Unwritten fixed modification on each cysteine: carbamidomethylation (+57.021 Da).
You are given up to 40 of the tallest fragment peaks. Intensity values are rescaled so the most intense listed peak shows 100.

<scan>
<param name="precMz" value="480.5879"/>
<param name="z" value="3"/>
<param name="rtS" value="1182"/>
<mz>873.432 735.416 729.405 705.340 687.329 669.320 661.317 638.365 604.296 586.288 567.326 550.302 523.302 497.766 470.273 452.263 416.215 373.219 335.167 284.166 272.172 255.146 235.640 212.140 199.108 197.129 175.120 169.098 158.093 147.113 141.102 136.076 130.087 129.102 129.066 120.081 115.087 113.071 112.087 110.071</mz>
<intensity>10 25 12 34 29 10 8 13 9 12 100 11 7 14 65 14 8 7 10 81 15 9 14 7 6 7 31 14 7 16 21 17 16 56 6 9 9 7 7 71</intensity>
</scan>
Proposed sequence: KASESTTPAPPTPR
Match confidence: 99%
Modifications: none
Calculated mass: 1438.7416 Da
Bonds covered: 9 of 13
Neutral mass: 1438.742 Da
Matched peaks:
mz,ion
112.09,imm R-NH3
141.10,int. PA-CO
158.09,y1-NH3+
169.10,int. PA
175.12,y1+
199.11,int. TP
235.64,y4++
255.15,y2-NH3+
272.17,y2+
284.17,y5++
373.22,y3+
416.22,b4+
452.26,y4-H2O+
470.27,y4+
550.30,y5-NH3+
567.33,y5+
586.29,b6-H2O+
604.30,b6+
638.37,y6+
687.33,b7-H2O+
705.34,b7+
735.42,y7+
873.43,b9+

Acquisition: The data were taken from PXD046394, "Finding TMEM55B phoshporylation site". organism=Homo sapiens. Conditions of this sample: strain: U2OS; material: cells; genotype: TMEM55B wild type-GFP expression (adenovirus); treatment: sodium arsenite; dose: 300 µM; time: 2 h; extract: GFP pull-down, gel band, chymotrypsin digest. Fragment spectra were generated by HCD and measured on Orbitrap Fusion Lumos.